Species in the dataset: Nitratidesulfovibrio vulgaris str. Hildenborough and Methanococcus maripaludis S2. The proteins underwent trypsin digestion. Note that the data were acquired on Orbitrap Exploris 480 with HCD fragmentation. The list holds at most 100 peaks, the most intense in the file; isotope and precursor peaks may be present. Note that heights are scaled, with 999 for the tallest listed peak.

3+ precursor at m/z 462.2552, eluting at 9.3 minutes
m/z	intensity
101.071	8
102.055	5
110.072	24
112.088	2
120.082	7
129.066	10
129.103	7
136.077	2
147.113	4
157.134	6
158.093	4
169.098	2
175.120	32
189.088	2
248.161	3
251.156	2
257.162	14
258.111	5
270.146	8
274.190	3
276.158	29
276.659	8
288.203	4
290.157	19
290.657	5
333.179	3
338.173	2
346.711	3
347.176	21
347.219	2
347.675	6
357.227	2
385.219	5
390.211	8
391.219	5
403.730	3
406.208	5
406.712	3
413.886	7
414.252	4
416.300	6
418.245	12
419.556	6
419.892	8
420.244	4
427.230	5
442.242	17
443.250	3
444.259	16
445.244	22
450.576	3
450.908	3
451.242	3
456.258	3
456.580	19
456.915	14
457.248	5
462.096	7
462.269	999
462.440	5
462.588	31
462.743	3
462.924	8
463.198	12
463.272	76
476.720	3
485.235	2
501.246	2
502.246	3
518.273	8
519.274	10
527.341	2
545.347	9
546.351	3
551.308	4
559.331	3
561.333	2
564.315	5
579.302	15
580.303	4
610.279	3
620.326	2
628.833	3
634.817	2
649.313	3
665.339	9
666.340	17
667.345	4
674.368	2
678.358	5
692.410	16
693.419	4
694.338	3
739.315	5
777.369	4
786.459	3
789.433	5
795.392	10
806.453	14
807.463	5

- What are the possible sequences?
  RVEGHNFEIRK - 0.99

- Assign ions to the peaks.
  102.055 [E immonium], 110.072 [H immonium], 112.088 [R-NH3 immonium], 120.082 [F immonium], 129.103 [y1-H2O], 147.113 [y1], 290.157 [b5 2+], 290.657 [b5 2+ isotope], 338.173 [b6-H2O 2+], 346.711 [y5 2+], 347.176 [b6 2+], 347.675 [b6 2+ isotope], 357.227 [a3], 385.219 [b3], 403.730 [y6 2+], 416.300 [y3], 442.242 [b4], 456.580 [precursor-NH3 3+], 456.915 [precursor-NH3 3+ isotope], 457.248 [precursor-NH3 3+ 2nd isotope], 476.720 [b8-NH3 2+], 485.235 [b8 2+], 545.347 [y4], 546.351 [y4 isotope], 551.308 [a5], 579.302 [b5], 580.303 [b5 isotope], 692.410 [y5], 693.419 [y5 isotope], 789.433 [y6-NH3], 806.453 [y6], 807.463 [y6 isotope]